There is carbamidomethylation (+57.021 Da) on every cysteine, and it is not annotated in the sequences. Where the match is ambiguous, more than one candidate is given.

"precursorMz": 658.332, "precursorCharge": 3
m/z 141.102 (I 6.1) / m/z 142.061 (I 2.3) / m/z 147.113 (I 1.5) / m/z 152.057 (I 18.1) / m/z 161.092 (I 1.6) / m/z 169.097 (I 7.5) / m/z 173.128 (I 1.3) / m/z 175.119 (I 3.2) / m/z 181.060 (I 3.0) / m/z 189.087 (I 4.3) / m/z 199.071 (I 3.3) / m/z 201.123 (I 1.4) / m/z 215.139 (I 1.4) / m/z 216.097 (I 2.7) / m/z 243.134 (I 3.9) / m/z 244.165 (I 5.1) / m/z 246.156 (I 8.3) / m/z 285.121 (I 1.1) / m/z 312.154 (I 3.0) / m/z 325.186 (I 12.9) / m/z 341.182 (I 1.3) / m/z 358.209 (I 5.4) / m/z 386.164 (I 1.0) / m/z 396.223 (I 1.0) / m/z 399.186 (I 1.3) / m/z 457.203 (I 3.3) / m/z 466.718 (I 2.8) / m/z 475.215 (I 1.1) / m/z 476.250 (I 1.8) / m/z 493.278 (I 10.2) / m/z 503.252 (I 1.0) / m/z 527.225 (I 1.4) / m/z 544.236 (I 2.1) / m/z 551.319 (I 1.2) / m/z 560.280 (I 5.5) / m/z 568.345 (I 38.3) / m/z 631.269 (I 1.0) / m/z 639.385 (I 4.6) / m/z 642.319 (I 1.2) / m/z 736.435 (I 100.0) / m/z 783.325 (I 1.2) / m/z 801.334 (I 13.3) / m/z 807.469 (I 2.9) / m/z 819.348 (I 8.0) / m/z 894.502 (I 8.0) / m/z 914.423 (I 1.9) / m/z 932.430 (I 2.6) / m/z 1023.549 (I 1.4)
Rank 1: TSNTASSTSLESAPAPLNPK - very strong
Modifications: none
Backbone bonds with an ion: 11 of 19
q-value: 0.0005
Neutral mass: 1971.974 Da
Cleavage: one end was not made by the enzyme
Order not shown by the fragments: T1-S2, N3-A5, S6-L10, P16-L17
Assigned peaks:
y7	736.44
y5	568.35
internal PLN	325.19
internal PAPLN	493.28
b9-18	819.35
y9	894.50
internal AP	169.10
internal AP-28	141.10
y3	358.21
y2	244.17
y6	639.39
b2	189.09
internal LE	243.13
b5-18	457.20
y8	807.47
internal NT	216.10
b10-18	932.43
b6-18	544.24
a2	161.09
y1	147.11
internal LE-28	215.14
internal SL	201.12
y10	1023.55
internal SL-28	173.13
y3-17	341.18
y5-17	551.32
b3-18	285.12
b5	475.22
b7-18	631.27
internal APLN	396.22
b4-18	386.16

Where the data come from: Organism of origin: Caenorhabditis elegans. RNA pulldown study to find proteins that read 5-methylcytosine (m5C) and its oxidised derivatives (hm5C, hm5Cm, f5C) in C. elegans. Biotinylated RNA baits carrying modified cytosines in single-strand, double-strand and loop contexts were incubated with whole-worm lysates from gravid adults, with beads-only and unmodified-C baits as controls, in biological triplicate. The sample: material: whole worm lysate, RNA bait pulldown; time: gravid adult; medium: NGM plates with E. coli HB101. Peptides were generated by digestion with trypsin. What were the spectra measured on? Q Exactive. Fragment m/z values are singly charged equivalents where a charge could be assigned, and as recorded otherwise.